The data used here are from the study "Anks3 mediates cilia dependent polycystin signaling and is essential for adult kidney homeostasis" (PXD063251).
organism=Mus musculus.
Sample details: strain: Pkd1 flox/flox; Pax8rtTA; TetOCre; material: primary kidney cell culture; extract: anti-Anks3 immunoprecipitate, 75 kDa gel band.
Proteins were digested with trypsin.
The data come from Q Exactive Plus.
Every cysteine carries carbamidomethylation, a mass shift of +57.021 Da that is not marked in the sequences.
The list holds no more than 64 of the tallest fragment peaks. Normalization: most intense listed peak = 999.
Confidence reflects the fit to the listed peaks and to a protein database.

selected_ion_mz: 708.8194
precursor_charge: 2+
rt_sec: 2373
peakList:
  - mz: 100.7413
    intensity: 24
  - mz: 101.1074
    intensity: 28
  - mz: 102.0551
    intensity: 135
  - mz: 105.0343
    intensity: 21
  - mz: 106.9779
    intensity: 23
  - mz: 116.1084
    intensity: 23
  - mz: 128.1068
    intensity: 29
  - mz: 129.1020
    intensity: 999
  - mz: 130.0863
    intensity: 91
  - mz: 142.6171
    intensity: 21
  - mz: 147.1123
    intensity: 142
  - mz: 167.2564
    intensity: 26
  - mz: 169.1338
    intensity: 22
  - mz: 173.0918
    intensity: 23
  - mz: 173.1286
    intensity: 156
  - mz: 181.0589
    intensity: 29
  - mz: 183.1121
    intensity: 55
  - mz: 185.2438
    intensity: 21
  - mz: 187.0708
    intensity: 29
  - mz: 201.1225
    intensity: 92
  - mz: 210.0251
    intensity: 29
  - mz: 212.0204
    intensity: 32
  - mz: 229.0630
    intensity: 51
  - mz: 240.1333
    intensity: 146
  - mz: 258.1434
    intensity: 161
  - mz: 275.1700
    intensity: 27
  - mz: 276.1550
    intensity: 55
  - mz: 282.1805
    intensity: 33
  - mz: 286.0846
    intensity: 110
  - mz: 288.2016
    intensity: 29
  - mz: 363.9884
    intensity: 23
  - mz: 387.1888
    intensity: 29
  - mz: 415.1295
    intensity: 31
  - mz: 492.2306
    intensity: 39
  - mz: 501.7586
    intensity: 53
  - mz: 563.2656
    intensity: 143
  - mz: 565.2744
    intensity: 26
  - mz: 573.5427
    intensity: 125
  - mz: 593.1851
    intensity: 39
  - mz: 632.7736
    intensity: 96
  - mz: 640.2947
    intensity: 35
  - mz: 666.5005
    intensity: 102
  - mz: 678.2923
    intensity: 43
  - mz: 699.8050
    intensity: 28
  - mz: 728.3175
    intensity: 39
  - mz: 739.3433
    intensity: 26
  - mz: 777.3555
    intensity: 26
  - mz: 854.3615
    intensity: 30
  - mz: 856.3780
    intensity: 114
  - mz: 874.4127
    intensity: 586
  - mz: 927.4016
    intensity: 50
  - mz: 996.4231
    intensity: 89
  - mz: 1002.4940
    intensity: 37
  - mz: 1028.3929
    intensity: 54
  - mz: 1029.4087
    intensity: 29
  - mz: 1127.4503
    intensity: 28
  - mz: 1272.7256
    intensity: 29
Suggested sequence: MD(-h2o)GEKPVDASEEK 90%
PTMs: dehydration on D2
Precursor mass error: +0.3 ppm
Cleavages seen: 10 of 12
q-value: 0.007
Taxon: Mus musculus
Neutral mass: 1415.624 Da
Residues the ladder does not order: M1-D2, S10-E11
Peak identities: 101.11 = K immonium | 102.06 = E immonium | 129.10 = y1-H2O | 130.09 = y1-NH3 | 147.11 = y1 | 229.06 = b2 | 258.14 = y2-H2O | 276.16 = y2 | 286.08 = b3 | 387.19 = y3-H2O | 415.13 = b4 | 492.23 = y4 | 501.76 = y9^2+ | 563.27 = y5 | 678.29 = y6 | 699.81 = precursor-H2O^2+ | 739.34 = b7 | 777.36 = y7 | 854.36 = b8 | 874.41 = y8